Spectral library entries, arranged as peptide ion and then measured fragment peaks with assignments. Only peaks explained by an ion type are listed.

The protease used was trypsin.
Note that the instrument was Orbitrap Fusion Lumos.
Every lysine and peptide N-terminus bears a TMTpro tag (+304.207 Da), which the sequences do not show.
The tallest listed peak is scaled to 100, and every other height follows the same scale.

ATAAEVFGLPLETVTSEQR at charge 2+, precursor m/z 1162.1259
175.118	6	y1
286.150	4	y2-NH3
303.176	19	y2
305.214	8	tag ion
340.184	4	int. PLE
348.256	10	a1
376.251	39	b1
432.217	4	y3
477.298	24	b2
519.250	12	y4
520.340	6	a3
530.324	4	b3-H2O
548.335	27	b3
619.372	35	b4
620.299	8	y5
719.365	7	y6
720.417	4	a5
748.414	73	b5
819.487	5	a6
820.412	22	y7
847.483	51	b6
949.454	11	y8
966.553	5	a7
994.547	23	b7
1051.571	44	b8
1062.542	3	y9
1136.661	9	a9
1153.121	20	parent-H2O(2+)
1159.590	100	y10
1164.654	51	b9
1272.673	12	y11
1329.696	42	y12
1476.762	44	y13
1575.835	23	y14
1704.871	16	y15
1775.902	17	y16
1846.937	17	y17
1947.983	20	y18
Confidence: 99%

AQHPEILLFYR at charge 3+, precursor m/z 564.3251
110.071	43	imm H
120.080	48	imm F
227.102	29	int. PE
305.214	20	tag ion
321.155	9	y2-NH3
321.188	12	b3(2+)
340.186	21	int. PEI
348.256	8	a1
376.252	35	b1
434.235	24	b5(2+)
476.315	12	a2
485.252	10	y3
490.777	9	b6(2+)
504.309	100	b2
525.801	6	y8(2+)
598.333	30	y4
613.374	27	a3
641.367	32	b3
711.417	37	y5
824.501	45	y6
935.534	7	y7-H2O
953.544	40	y7
1050.595	77	y8
1187.663	6	y9
Confidence: 99%